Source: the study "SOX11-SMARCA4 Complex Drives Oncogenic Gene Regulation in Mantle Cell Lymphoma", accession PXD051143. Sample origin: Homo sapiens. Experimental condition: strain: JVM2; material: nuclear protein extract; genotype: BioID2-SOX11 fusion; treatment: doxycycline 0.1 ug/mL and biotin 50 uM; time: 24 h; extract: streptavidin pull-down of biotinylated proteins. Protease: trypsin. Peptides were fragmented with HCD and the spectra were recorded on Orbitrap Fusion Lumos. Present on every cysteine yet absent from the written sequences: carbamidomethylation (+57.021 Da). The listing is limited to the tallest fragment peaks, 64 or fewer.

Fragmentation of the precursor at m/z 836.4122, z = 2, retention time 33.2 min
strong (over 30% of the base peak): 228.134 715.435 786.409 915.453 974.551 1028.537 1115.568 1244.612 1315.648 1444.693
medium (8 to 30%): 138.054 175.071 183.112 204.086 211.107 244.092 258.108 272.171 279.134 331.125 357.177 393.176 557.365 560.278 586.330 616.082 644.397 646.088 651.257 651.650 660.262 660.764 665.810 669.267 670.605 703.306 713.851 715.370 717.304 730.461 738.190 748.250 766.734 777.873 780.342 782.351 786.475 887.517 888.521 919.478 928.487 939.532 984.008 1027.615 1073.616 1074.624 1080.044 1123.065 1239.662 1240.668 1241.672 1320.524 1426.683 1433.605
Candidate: VQQ[Deamidated]AESLEAESNLPR
Estimated probability: 0.99
Theoretical neutral mass: 1670.8111 Da
Error: -0.8 ppm
Share of listed intensity explained: 44%
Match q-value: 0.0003
From protein: Transcription factor SOX-11 (SOX11, P35716)
Taxon: Homo sapiens
Measured neutral mass: 1670.810 Da
Residues the ladder does not order: V1-Q2, S11-L13, P14-R15
Annotation: 211.11: b2-NH3+; 228.13: b2+; 258.11: int QQ[Deamidated]; 272.17: y2+; 331.13: int ESN; 357.18: b3+; 586.33: y5+; 715.37: y6+; 777.87: y14-H2O++; 786.41: y7+; 915.45: y8+; 1028.54: y9+; 1115.57: y10+; 1244.61: y11+; 1315.65: y12+; 1426.68: y13-H2O+; 1444.69: y13+